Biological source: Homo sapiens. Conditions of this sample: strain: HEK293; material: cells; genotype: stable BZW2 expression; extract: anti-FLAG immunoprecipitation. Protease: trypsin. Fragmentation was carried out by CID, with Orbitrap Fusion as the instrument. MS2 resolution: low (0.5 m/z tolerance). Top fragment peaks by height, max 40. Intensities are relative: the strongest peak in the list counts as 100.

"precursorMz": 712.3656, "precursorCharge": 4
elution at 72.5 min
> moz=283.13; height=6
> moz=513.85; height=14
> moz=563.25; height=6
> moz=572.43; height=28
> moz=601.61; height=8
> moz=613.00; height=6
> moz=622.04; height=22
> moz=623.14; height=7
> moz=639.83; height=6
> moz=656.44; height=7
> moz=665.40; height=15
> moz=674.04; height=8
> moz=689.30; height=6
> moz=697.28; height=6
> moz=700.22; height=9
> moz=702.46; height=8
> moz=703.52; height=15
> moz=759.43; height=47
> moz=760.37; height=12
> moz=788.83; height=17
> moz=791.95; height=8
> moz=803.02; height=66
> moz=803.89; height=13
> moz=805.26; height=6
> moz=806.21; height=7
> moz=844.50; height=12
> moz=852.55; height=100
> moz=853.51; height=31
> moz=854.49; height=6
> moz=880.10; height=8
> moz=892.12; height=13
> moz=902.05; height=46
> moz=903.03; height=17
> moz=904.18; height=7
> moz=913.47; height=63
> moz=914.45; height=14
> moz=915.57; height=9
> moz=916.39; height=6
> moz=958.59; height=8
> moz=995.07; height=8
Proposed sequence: TATSLAEGLSLVVSPDSIHSVAPENEGR[Label:13C(6)15N(4)], probability 90%
Modified residues: a heavy SILAC label on R28
Calculated monoisotopic mass: 2845.4333 Da
Intensity explained: 61%
Backbone bonds with an ion: 7 of 27
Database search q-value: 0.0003
Precursor neutral mass: 2845.433 Da
Stretches of unproven order: T1-L5, A6-L9, P15-R28
Fragment matches: {"572.43": "b12++", "622.04": "b13++", "665.40": "b14++", "759.43": "y14++", "791.95": "y23+++", "803.02": "y15++", "844.50": "b9", "852.55": "y16++", "902.05": "y17++", "913.47": "b10-H2O", "914.45": "b10-H2O isotope", "958.59": "y18++"}